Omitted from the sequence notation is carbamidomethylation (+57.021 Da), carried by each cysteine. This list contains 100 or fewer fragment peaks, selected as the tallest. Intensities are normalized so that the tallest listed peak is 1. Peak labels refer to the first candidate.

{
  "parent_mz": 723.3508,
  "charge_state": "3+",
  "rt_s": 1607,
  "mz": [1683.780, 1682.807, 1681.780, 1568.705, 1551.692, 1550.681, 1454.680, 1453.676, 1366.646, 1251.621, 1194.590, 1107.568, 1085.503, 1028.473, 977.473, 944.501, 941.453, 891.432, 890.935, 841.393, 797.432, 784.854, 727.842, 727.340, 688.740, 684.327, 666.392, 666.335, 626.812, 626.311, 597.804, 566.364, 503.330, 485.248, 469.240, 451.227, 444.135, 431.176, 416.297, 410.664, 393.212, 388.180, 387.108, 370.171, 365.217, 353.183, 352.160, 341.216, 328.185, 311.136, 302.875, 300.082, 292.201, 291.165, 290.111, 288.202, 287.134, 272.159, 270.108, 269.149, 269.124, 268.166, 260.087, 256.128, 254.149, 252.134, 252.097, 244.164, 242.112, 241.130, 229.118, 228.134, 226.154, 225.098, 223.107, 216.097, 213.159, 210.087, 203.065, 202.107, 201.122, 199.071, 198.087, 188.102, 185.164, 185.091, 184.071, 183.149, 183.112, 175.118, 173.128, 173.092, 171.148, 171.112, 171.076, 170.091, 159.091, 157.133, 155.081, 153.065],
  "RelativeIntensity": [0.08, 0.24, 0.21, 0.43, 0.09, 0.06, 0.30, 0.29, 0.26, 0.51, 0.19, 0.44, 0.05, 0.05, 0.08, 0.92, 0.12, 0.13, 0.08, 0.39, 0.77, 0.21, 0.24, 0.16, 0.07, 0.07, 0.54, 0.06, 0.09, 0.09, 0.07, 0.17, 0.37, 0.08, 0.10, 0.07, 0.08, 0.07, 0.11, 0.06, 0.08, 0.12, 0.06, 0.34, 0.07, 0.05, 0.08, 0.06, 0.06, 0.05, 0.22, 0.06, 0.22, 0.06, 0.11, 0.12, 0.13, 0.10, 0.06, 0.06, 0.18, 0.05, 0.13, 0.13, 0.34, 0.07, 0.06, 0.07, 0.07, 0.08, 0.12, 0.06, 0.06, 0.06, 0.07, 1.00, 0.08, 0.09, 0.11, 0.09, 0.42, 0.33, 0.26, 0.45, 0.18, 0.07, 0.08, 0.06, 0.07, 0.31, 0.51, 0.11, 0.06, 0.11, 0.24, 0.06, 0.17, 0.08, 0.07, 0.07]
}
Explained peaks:
mz,ion
155.081,int TA-H2O
173.092,int TA
173.128,int TV-CO
175.118,y1
183.112,int TV-H2O
185.164,int VL-CO
188.102,a2
198.087,b2-H2O
199.071,b2-NH3
201.122,int TV
203.065,int DS
213.159,int VL
216.097,b2
229.118,int LD
254.149,int ATV-H2O
260.087,int SDG
269.124,b3-H2O
270.108,b3-NH3
272.159,int ATV
287.134,b3
288.202,y2
311.136,int YF
328.185,int VLD
370.171,b4-H2O
388.180,b4
416.297,y3
431.176,int LDSD
469.240,b5-H2O
503.330,y4
597.804,y9++
626.311,y10++
626.812,y10++ 13C
666.392,y5
727.340,y12++
727.842,y12++ 13C
784.854,y13++
797.432,y6
841.393,y14++
890.935,y15++
891.432,y15++ 13C
941.453,y16++
944.501,y7
1107.568,y8
1194.590,y9
1251.621,y10
1366.646,y11
1453.676,y12
1454.680,y12 13C
1550.681,y13-H2O
1551.692,y13-H2O 13C
1568.705,y13
1681.780,y14
Call: NTATVLDSDGSYFMYSKLR, probability 99%
Modified residues: none | Share of listed intensity explained: 75% | Backbone bonds with an ion: 17 of 18 | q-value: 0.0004 | Observed mass: 2167.031 Da | Residues the ladder does not order: N1-T2

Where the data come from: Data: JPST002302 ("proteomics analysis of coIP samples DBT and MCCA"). Taxonomy: Mus musculus. Sample conditions: genotype: wild type; treatment: IgG control pull-down. Proteins were subjected to digestion with trypsin. These are HCD spectra acquired on Q Exactive.